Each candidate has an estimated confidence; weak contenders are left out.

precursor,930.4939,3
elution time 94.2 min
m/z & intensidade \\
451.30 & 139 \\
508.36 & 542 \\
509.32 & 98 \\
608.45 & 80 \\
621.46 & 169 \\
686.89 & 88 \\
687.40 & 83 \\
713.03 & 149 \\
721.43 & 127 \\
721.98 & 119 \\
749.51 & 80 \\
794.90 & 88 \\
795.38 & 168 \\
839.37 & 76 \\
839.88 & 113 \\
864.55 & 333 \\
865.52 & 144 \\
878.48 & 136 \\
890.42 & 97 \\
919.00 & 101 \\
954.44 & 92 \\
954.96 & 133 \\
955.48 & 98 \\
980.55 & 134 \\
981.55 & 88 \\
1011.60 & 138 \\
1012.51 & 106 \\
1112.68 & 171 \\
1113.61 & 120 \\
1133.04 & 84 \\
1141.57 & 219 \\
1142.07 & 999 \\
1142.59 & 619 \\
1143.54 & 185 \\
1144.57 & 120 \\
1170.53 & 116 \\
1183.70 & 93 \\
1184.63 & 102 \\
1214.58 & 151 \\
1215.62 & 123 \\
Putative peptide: (tmtpro)-ALGYEAAYAGTSFATFDQLGK(tmtpro)
Certainty: confident, 99%
Formula: C116[13C]14H195N25[15N]4O38
Calculated monoisotopic mass: 2788.4569 Da
Backbone bonds with an ion: 11 of 20
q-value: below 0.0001
Fragment ions: y2+ (508.36), y5+ (864.55), b19++ (1141.57), y7+ (1112.68), y3+ (621.46), b9+ (1214.58), y5+ isotope (865.52), y1+ (451.30), y6+ (1011.60), b7+ (980.55), b12-H2O++ (721.43), b9+ isotope (1215.62), y7+ isotope (1113.61), y6+ isotope (1012.51), y2+ isotope (509.32), b15++ (890.42), y8+ (1183.70), b13-H2O++ (794.90), b7+ isotope (981.55), b11++ (686.89), y4+ (749.51), b14++ (839.37)

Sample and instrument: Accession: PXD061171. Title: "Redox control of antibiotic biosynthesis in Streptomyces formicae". The analysed material came from Streptomyces formicae. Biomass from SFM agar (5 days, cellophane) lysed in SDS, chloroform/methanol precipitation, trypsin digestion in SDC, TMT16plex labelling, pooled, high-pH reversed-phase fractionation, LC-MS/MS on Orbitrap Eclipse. Experimental condition: material: whole-cell biomass; medium: SFM agar; time: 5 days growth. enzyme=trypsin. Run on Orbitrap Eclipse, fragmented with CID. Fragments were measured at unit resolution, so match them within 0.5 m/z.